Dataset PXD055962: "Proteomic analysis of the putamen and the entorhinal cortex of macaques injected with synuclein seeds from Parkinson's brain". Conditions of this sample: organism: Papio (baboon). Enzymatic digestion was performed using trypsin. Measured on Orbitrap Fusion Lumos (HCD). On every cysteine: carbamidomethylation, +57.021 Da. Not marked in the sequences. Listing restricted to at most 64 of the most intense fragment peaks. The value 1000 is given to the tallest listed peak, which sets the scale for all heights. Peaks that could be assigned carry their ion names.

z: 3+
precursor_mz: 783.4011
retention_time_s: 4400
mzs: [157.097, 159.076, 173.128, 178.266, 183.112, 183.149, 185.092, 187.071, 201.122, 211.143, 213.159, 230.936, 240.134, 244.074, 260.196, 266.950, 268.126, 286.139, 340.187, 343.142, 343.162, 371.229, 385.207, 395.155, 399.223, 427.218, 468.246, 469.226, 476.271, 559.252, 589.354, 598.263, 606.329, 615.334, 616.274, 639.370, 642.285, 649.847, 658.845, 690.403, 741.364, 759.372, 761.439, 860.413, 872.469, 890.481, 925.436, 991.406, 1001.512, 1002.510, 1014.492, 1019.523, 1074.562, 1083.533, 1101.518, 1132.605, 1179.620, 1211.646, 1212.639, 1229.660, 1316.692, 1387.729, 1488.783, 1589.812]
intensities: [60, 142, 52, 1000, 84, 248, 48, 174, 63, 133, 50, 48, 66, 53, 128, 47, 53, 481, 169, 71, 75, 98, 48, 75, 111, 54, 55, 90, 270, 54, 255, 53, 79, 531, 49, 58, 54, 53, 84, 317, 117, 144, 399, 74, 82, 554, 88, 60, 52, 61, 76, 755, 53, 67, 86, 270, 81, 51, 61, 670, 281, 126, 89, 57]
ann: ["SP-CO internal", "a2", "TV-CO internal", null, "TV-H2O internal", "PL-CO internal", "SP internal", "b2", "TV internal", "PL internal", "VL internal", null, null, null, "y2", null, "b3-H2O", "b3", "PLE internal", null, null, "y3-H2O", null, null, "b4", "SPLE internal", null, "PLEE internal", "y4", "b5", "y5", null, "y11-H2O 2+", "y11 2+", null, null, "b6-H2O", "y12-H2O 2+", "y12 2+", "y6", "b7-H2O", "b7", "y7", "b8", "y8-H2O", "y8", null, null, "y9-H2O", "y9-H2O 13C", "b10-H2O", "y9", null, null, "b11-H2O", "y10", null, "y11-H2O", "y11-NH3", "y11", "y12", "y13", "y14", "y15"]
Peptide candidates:
1. GEVLCTVTTASPLEEATLSELK (prob. 99%)
Theoretical neutral mass: 2347.1829 Da
Precursor error: -0.6 ppm
Explained intensity: 80%
Bonds covered: 17 of 21